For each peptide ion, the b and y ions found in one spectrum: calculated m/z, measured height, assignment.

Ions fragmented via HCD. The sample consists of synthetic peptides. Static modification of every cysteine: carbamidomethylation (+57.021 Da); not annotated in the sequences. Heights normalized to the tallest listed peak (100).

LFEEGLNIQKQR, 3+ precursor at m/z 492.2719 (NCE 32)
175.119 = 41 <y1>, 216.140 = 3 <y3^2>, 261.160 = 38 <b2>, 303.178 = 54 <y2>, 390.202 = 16 <b3>
393.733 = 15 <y6^2>, 431.272 = 4 <y3>, 450.275 = 5 <y7^2>, 478.785 = 7 <y8^2>, 519.245 = 21 <b4>
543.307 = 9 <y9^2>, 576.266 = 30 <b5>, 607.828 = 7 <y10^2>, 681.362 = 11 <y11^2>, 689.350 = 25 <b6>
786.458 = 100 <y6>, 899.542 = 15 <y7>, 956.564 = 46 <y8>, 1085.606 = 21 <y9>

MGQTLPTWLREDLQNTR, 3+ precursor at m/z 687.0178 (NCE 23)
189.069 = 3 <b2>, 317.128 = 10 <b3>, 418.175 = 5 <b4>, 531.260 = 13 <b5>, 572.807 = 1 <y9^2>
631.352 = 1 <y5>, 665.847 = 2 <y10^2>, 716.371 = 1 <y11^2>, 764.897 = 100 <y12^2>, 821.439 = 19 <y13^2>
871.963 = 35 <y14^2>, 935.992 = 5 <y15^2>, 964.503 = 17 <y16^2>

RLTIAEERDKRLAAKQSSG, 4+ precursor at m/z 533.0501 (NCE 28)
163.071 = 5 <y2>, 250.103 = 3 <y3>, 439.585 = 1 <y12^3>, 456.928 = 2 <b11^3>, 482.599 = 24 <y13^3>
484.324 = 1 <b4>, 485.277 = 1 <b8^2>, 518.302 = 3 <b13^3>, 523.309 = 86 <y10^2>, 541.981 = 2 <b14^3>
542.791 = 100 <b9^2>, 584.680 = 6 <b15^3>, 627.366 = 8 <b16^3>, 656.376 = 4 <b17^3>, 684.404 = 11 <b6>

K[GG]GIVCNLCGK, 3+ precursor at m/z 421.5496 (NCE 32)
147.113 = 9 <y1>, 204.134 = 23 <y2>, 300.167 = 26 <b2>, 364.165 = 57 <y3>, 376.165 = 4 <y6^2>
413.251 = 100 <b3>, 450.242 = 1 <b7^2>, 477.249 = 26 <y4>, 512.319 = 35 <b4>, 591.292 = 32 <y5>
672.350 = 6 <b5>, 751.323 = 32 <y6>, 786.393 = 7 <b6>, 850.391 = 7 <y7>

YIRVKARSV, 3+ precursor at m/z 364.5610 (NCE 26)
217.132 = 1 <b3^2>, 330.713 = 1 <b5^2>, 361.219 = 2 <y3>, 408.264 = 38 <y7^2>, 432.257 = 21 <y4>
433.256 = 8 <b3>, 464.806 = 100 <y8^2>, 532.324 = 2 <b4>, 560.352 = 4 <y5>, 659.420 = 2 <y6>
660.419 = 1 <b5>

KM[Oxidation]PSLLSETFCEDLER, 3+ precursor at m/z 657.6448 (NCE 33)
175.119 = 95 <y1>, 276.138 = 14 <b2>, 304.162 = 15 <y2>, 343.699 = 3 <b6^2>, 387.215 = 8 <b7^2>
411.177 = 16 <y6^2>, 417.246 = 42 <y3>, 460.222 = 5 <b4>, 484.711 = 6 <y7^2>, 502.260 = 6 <b9^2>
532.273 = 39 <y4>, 573.307 = 33 <b5>, 661.315 = 59 <y5>, 686.391 = 24 <b6>, 773.423 = 11 <b7>
821.346 = 100 <y6>, 902.465 = 14 <b8>, 968.414 = 39 <y7>, 1003.513 = 8 <b9>, 1069.462 = 21 <y8>
1285.536 = 4 <y10>

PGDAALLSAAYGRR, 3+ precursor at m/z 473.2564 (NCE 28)
155.081 = 5 <b2>, 175.119 = 2 <y1>, 270.108 = 8 <b3>, 341.146 = 3 <b4>, 390.709 = 3 <y7^2>
412.183 = 2 <b5>, 447.251 = 6 <y8^2>, 503.793 = 9 <y9^2>, 525.267 = 2 <b6>, 539.312 = 14 <y10^2>
574.830 = 22 <y11^2>, 622.342 = 2 <y5>, 632.344 = 30 <y12^2>, 660.855 = 100 <y13^2>, 780.411 = 2 <y7>

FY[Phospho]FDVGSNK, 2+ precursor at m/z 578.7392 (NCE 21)
147.113 = 10 <y1>, 261.156 = 5 <y2>, 348.188 = 6 <y3>, 391.105 = 89 <b2>, 405.209 = 41 <y4>
504.278 = 28 <y5>, 538.174 = 16 <b3>, 619.305 = 20 <y6>, 653.201 = 32 <b4>, 752.269 = 21 <b5>
766.373 = 100 <y7>, 809.291 = 5 <b6>, 896.323 = 5 <b7>, 1009.403 = 21 <y8>

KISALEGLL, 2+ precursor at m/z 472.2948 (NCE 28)
132.102 = 76 <y1>, 242.186 = 2 <b2>, 245.186 = 10 <y2>, 302.207 = 3 <y3>, 321.695 = 8 <b6^2>
329.218 = 3 <b3>, 350.205 = 12 <b7^2>, 400.255 = 4 <b4>, 406.747 = 3 <b8^2>, 431.250 = 4 <y4>
513.340 = 13 <b5>, 544.334 = 2 <y5>, 642.382 = 13 <b6>, 699.404 = 100 <b7>, 812.488 = 90 <b8>

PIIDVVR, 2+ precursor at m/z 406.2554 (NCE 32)
175.119 = 24 <y1>, 211.144 = 21 <b2>, 274.187 = 3 <y2>, 373.256 = 41 <y3>, 439.255 = 2 <b4>
488.283 = 29 <y4>, 601.367 = 100 <y5>, 714.451 = 41 <y6>

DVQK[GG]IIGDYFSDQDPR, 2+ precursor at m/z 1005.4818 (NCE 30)
175.119 = 3 <y1>, 215.103 = 5 <b2>, 272.172 = 100 <y2>, 343.161 = 8 <b3>, 387.199 = 1 <y3>
515.257 = 7 <y4>, 585.299 = 12 <b4>, 630.284 = 2 <y5>, 698.383 = 13 <b5>, 717.316 = 8 <y6>
811.467 = 8 <b6>, 834.405 = 3 <y13^2>, 864.385 = 6 <y7>, 868.489 = 2 <b7>, 898.434 = 2 <y14^2>
983.516 = 2 <b8>, 1027.448 = 11 <y8>, 1142.475 = 5 <y9>, 1146.579 = 1 <b9>, 1199.496 = 39 <y10>
1312.580 = 29 <y11>, 1425.664 = 12 <y12>, 1667.802 = 2 <y13>, 1738.792 = 1 <b14>

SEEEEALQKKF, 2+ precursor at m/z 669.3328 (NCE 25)
166.086 = 8 <y1>, 217.082 = 82 <b2>, 294.181 = 45 <y2>, 346.124 = 40 <b3>, 422.276 = 41 <y3>
432.253 = 2 <y7^2>, 475.167 = 26 <b4>, 496.774 = 13 <y8^2>, 550.335 = 30 <y4>, 561.295 = 100 <y9^2>
586.793 = 48 <b10^2>, 604.210 = 21 <b5>, 625.817 = 15 <y10^2>, 663.419 = 36 <y5>, 675.247 = 37 <b6>
734.456 = 47 <y6>, 788.331 = 34 <b7>, 863.499 = 46 <y7>, 916.389 = 23 <b8>, 992.541 = 40 <y8>
1044.484 = 17 <b9>, 1121.584 = 48 <y9>, 1172.579 = 7 <b10>

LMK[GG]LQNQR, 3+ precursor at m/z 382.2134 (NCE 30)
175.119 = 44 <y1>, 244.138 = 5 <b3^2>, 245.132 = 14 <b2>, 300.681 = 3 <b4^2>, 303.178 = 31 <y2>
417.220 = 100 <y3>, 450.754 = 16 <y6^2>, 487.270 = 33 <b3>, 516.274 = 9 <y7^2>, 545.279 = 78 <y4>
600.354 = 5 <b4>, 658.363 = 97 <y5>, 900.501 = 6 <y6>

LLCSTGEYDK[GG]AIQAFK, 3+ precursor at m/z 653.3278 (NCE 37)
147.113 = 67 <y1>, 183.113 = 11 <y3^2>, 227.175 = 49 <b2>, 294.181 = 85 <y2>, 365.218 = 78 <y3>
387.206 = 15 <b3>, 460.272 = 7 <y7^2>, 493.277 = 78 <y4>, 517.785 = 5 <y8^2>, 599.317 = 12 <y9^2>
606.361 = 74 <y5>, 677.398 = 100 <y6>, 692.349 = 7 <y11^2>, 742.873 = 8 <y12^2>, 919.536 = 52 <y7>
1034.563 = 50 <y8>, 1197.626 = 50 <y9>, 1326.669 = 7 <y10>, 1383.690 = 24 <y11>, 1484.738 = 11 <y12>